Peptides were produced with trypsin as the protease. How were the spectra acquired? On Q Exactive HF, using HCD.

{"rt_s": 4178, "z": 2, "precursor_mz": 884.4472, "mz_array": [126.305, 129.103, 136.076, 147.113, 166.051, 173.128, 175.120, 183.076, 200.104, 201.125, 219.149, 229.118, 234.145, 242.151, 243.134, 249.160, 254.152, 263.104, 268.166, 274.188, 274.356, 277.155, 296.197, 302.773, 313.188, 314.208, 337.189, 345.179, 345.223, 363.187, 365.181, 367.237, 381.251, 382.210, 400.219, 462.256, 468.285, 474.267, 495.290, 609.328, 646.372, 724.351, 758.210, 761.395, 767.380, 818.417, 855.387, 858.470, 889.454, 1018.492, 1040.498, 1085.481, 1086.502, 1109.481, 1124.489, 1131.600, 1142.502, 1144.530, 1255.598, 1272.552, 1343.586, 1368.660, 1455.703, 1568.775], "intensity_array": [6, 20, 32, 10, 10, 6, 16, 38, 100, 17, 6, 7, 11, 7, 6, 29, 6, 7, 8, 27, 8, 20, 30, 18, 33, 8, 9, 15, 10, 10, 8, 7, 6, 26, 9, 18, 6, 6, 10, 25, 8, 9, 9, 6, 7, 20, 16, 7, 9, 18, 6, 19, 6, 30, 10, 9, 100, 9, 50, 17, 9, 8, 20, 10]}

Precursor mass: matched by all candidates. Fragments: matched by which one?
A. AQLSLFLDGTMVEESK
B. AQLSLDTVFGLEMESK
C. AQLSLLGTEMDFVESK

AQLSLLGTEMDFVESK (C).

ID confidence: almost certain, 99%
What each peak is: b2+ at 200.104, y10+ at 1142.502, y11+ at 1255.598, b2-NH3+ at 183.076, b3+ at 313.188, int(LSL-H2O) at 296.197, b4-H2O+ at 382.210, y5+ at 609.328, y1-H2O+ at 129.103, y13+ at 1455.703, y9+ at 1085.481, y4+ at 462.256, int(LS) at 201.125, y7+ at 855.387, y3-H2O+ at 345.179, y2+ at 234.145, y1+ at 147.113, y14+ at 1568.775, b5-H2O+ at 495.290, y10-H2O+ at 1124.489, y3+ at 363.187, b4+ at 400.219, y6+ at 724.351, int(LSL) at 314.208, y12+ at 1368.660, int(DF) at 263.104, int(VE) at 229.118, int(QL) at 242.151, int(LS-CO) at 173.128